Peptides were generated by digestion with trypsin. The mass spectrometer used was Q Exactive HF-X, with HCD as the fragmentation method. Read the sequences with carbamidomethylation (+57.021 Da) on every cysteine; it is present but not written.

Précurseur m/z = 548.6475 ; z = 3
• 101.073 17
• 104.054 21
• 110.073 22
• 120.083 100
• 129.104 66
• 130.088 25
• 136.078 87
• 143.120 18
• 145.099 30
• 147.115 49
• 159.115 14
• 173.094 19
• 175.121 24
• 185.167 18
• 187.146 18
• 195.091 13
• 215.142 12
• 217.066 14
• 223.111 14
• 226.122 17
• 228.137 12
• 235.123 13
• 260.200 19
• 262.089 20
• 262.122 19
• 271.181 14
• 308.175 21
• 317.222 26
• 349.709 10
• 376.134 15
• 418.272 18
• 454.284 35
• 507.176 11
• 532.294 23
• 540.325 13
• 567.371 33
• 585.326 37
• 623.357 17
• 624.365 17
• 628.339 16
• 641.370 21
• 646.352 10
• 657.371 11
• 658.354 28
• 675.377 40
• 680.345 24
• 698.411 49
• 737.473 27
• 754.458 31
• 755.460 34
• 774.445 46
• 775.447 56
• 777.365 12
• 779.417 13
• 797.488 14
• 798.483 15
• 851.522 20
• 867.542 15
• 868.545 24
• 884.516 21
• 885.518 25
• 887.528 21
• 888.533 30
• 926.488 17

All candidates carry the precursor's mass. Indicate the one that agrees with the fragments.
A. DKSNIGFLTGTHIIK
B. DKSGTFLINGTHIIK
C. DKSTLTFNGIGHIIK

C, i.e. DKSTLTFNGIGHIIK.

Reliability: 0.99
Annotated peaks: {"120.083": "imm(F)", "129.104": "y1-H2O", "147.115": "y1", "567.371": "y5", "737.473": "y7", "130.088": "y1-NH3", "110.073": "imm(H)", "308.175": "int(IGH)", "851.522": "y8", "260.200": "y2", "187.146": "y3++", "226.122": "b2-H2O", "628.339": "b6-H2O", "228.137": "int(GIG)", "646.352": "b6"}
Likely co-fragmented peptide: M[Oxidation]NNMSYSVLMHGLK/3 at m/z 547.60, with b2 262.089, y3 317.222, b3 376.134, y4 454.284, b4 507.176, y5 585.326, y6 698.411, y8 884.516